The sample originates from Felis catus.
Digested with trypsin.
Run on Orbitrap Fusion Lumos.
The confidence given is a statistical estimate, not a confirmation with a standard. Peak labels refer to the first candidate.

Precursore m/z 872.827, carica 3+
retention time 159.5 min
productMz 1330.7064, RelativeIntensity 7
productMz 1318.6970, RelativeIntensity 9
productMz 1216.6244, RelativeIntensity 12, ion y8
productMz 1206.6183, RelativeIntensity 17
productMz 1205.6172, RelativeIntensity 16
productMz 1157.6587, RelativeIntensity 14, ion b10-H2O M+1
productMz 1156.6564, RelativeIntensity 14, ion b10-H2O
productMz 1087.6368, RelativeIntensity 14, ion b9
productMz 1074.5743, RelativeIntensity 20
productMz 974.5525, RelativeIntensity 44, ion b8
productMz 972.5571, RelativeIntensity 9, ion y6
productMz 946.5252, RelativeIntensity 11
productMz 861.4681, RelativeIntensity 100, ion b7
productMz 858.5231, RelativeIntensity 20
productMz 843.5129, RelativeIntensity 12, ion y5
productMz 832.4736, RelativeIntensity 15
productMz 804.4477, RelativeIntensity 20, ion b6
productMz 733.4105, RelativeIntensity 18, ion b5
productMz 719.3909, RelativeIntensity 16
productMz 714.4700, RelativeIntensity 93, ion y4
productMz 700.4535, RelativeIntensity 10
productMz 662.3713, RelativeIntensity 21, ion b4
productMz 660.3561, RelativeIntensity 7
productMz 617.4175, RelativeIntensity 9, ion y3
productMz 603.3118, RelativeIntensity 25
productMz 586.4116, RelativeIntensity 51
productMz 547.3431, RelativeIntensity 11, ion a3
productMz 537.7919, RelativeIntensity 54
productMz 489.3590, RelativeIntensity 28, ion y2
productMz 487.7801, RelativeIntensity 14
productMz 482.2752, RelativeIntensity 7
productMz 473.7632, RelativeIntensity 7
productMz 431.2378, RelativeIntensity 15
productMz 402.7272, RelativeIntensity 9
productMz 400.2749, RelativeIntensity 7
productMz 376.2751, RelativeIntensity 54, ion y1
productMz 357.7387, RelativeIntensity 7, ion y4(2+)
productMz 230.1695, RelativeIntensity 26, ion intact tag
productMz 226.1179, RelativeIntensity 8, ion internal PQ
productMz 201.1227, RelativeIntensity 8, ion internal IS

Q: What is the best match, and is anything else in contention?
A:
#1 [TMT6plex]-MITSAAGIISLLDEEEPQLK[TMT6plex] | 99%

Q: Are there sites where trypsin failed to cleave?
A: No site was missed.